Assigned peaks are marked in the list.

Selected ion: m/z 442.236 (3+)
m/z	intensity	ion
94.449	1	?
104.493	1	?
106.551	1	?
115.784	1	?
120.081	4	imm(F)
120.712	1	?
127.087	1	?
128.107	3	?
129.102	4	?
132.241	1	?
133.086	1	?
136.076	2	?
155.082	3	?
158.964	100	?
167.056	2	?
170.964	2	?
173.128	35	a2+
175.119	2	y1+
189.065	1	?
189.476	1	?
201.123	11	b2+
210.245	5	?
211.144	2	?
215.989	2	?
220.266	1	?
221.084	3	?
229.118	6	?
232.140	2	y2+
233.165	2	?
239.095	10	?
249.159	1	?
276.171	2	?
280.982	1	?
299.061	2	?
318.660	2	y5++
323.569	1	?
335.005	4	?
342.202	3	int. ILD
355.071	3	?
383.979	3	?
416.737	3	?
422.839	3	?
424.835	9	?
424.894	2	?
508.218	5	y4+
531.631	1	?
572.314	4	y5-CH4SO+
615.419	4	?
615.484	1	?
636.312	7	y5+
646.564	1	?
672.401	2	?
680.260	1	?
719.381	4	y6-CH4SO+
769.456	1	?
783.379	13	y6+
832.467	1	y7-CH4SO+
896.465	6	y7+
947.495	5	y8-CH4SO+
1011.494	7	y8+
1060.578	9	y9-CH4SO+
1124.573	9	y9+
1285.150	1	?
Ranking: {"SILDIFKEM(ox)GR": 0.99}
Molecular formula: C58H97N15O18S; Matched intensity: 38%; Bonds covered: 8 of 10; Protein match: ABC-type phosphate/phosphonate transport system, ATPase component (NCAV_0017, A0A2K5ANJ5); Position in protein: 194-204; Taxon: Candidatus Nitrosocaldus; Residues the ladder does not order: S1-I2, E8-M9

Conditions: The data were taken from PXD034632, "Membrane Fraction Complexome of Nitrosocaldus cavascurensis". Taxon: Candidatus Nitrosocaldus cavascurensis. Sample details: material: cell membrane fraction; medium: freshwater medium with 1 mM ammonium chloride and 1 mM pyruvate; setting: bioreactor batch culture at 68 °C, pH 7.0; extract: n-dodecyl-beta-D-maltoside solubilized membrane proteins, blue-native PAGE gel bands. The digest was prepared with trypsin. The measurements were made on Q Exactive HF. The peak lists were processed by MaxQuant, which moves fragments of known charge to their 1+ m/z.